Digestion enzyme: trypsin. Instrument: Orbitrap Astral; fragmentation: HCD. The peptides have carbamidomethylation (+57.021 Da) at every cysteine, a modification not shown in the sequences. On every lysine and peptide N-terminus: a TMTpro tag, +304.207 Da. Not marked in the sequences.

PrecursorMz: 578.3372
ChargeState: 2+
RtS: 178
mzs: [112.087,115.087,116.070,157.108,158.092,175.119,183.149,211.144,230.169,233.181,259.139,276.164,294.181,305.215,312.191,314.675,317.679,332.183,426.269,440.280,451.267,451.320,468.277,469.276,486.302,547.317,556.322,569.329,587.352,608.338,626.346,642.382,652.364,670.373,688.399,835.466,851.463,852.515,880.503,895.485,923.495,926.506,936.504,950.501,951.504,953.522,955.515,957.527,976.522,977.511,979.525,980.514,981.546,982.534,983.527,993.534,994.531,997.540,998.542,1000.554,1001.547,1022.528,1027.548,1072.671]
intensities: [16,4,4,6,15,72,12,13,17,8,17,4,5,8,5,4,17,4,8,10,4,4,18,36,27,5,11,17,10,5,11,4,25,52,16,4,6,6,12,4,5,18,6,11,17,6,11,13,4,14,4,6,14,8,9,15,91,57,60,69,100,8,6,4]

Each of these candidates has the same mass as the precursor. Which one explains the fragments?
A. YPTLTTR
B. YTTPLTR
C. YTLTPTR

Option B: YTTPLTR. Matched b and y ion counts: 6 for A, 11 for B and 9 for C.

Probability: 98%
Peak assignments: 175.119 y1 | 670.373 b3 | 469.276 y4-NH3 | 486.302 y4 | 652.364 b3-H2O | 468.277 b1 | 569.329 b2 | 259.139 y2-NH3 | 688.399 y6 | 112.087 immonium R-NH3 | 158.092 y1-NH3 | 981.546 b6 | 880.503 b5 | 440.280 a1 | 587.352 y5 | 305.215 intact tag | 852.515 a5 | 157.108 y1-H2O | 312.191 internal TPL | 294.181 y5++ | 276.164 y2 | 642.382 a3